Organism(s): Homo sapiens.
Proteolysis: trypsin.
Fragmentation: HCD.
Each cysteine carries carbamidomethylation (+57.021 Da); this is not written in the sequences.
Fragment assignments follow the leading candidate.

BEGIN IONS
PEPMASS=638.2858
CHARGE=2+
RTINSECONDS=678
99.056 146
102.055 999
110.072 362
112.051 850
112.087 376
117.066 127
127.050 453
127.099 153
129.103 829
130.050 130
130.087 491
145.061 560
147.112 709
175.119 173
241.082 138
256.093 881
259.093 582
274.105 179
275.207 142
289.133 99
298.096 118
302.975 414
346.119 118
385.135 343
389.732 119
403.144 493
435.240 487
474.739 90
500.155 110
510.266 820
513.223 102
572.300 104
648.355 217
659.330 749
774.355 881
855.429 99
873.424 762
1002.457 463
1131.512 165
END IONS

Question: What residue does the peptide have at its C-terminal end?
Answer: Lysine, written K.

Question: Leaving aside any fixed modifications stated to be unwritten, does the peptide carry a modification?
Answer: No, nothing to report.

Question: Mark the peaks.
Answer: 147.112: y1+; 275.207: y2+; 435.240: y3+; 572.300: y4+; 659.330: y5+; 774.355: y6+; 873.424: y7+; 1002.457: y8+; 1131.512: y9+; 145.061: b2+; 274.105: b3+; 403.144: b4+; 129.103: y1-H2O+; 130.087: y1-NH3+; 855.429: y7-H2O+; 127.050: b2-H2O+; 256.093: b3-H2O+; 385.135: b4-H2O+; 117.066: a2+; 241.082: int EE-H2O; 259.093: int EE; 289.133: int CK; 298.096: int HC; 500.155: int DSHC; 513.223: int SHCK; 102.055: imm E; 110.072: imm H

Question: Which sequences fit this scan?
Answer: GSEEVDSHCKK
Reliability: 99%
Not ruled out: none close

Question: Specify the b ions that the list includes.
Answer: b2, b3 and b4.

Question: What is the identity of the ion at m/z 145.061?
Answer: For m/z 145.061, the assignment is b2+: the first 2 residues (GS), charge 1+.

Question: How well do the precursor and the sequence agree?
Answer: +0.7 ppm, based on a calculated m/z of 638.2853.

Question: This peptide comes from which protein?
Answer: Ribosomal biogenesis protein LAS1L (LAS1L, Q9Y4W2), residues 248 to 258.